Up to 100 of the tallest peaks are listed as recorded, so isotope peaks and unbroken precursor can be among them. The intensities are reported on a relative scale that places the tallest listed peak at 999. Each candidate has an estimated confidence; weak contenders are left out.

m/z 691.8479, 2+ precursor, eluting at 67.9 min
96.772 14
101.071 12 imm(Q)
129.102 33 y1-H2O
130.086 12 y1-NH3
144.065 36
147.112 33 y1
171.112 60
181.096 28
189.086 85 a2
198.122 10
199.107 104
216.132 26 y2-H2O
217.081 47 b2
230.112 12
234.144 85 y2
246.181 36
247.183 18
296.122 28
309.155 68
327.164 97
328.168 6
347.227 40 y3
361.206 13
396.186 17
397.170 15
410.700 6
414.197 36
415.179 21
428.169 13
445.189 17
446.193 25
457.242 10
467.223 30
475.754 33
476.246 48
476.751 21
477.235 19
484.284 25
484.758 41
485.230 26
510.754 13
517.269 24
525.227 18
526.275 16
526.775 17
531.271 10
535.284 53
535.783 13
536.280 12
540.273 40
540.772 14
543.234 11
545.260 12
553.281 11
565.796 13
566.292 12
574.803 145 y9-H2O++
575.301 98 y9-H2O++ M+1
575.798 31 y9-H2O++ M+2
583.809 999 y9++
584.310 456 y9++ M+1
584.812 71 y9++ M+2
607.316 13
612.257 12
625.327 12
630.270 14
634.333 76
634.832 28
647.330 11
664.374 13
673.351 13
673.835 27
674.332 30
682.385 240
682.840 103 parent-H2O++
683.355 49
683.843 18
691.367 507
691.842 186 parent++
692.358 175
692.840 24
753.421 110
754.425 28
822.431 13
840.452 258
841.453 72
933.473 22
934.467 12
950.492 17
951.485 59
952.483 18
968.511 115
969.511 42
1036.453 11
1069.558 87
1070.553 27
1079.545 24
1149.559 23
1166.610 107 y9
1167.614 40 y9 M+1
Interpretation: SEQRYSD[Carbamidomethyl]LISK (unlikely)
Neutral mass: 1381.681 Da

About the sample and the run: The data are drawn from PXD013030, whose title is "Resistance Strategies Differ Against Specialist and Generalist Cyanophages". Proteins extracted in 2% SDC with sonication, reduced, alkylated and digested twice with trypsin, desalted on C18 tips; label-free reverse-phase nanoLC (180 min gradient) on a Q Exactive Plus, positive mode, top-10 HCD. Sample conditions: organism: Synechococcus; treatment: cyanophage infection. Digestion enzyme: trypsin. Fragment ions were generated by HCD.